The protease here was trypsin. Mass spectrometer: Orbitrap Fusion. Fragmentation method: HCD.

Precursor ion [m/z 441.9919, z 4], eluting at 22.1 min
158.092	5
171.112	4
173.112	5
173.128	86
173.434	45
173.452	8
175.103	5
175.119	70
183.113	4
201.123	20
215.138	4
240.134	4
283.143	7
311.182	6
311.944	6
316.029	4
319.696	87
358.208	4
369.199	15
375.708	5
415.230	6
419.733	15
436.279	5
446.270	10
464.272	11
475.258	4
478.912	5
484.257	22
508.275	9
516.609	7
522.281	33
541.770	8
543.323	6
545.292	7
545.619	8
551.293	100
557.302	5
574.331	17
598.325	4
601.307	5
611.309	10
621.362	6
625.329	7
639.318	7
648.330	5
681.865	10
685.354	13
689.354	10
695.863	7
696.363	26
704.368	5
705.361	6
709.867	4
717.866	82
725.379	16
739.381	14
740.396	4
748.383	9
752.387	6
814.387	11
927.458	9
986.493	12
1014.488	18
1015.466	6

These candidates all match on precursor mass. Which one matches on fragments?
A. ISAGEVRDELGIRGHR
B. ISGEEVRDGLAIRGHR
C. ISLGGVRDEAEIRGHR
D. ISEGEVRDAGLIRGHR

(C)
Count the b and y ions that match: 7 for A, 6 for B, 9 for C and 7 for D.

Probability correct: 99%
Fragment matches:
mz,ion
175.119,y1
369.199,y3
319.696,y5^2
419.733,y7^2
484.257,y8^2
541.770,y9^2
522.281,y14^3
551.293,y15^3
201.123,b2
158.092,y1-NH3
508.275,y4-NH3
621.362,y5-NH3
311.182,y5-NH3^2
375.708,y6-NH3^2
611.309,y10-NH3^2
689.354,y12-NH3^2
717.866,y13-NH3^2
183.113,b2-H2O
173.128,a2
171.112,int. LG
464.272,int. IRGH